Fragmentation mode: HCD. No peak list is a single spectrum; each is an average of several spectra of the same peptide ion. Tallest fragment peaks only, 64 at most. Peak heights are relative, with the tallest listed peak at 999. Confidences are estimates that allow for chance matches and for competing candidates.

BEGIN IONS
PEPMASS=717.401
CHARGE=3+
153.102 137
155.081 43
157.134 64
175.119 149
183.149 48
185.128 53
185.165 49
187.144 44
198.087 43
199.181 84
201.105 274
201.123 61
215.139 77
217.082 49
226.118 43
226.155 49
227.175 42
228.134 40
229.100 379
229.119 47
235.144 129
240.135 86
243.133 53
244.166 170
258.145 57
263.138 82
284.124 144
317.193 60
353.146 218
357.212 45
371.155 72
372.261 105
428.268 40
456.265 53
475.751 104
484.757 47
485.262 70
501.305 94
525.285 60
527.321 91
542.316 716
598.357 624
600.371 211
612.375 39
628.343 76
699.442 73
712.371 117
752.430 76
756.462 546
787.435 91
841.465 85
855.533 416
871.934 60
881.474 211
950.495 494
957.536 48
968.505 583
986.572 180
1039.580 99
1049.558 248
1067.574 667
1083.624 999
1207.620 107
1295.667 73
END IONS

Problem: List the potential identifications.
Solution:
1. KGVELAPGESVPMVGVVEKPK (confident)

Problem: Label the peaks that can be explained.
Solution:
155.081	int PG
157.134	int LA-CO
185.128	int LA
201.105	int PM-CO
201.123	int VE-CO
215.139	int EL-CO
217.082	int ES
226.118	int APG
226.155	y2-H2O
229.100	int PM
229.119	int VE
240.135	int EK-H2O
243.133	int EL
244.166	y2
258.145	int EK
284.124	int PGE
357.212	int VEK
371.155	int PGES
372.261	y3
428.268	y8++
475.751	b10-H2O++
484.757	b10++
501.305	y4
525.285	b11-H2O++
527.321	b5
542.316	y10++
598.357	b6
600.371	y5
699.442	y6
752.430	b8
756.462	y7
855.533	y8
881.474	b9
950.495	b10-H2O
968.505	b10
986.572	y9
1039.580	a11
1049.558	b11-H2O
1067.574	b11
1083.624	y10
1295.667	b13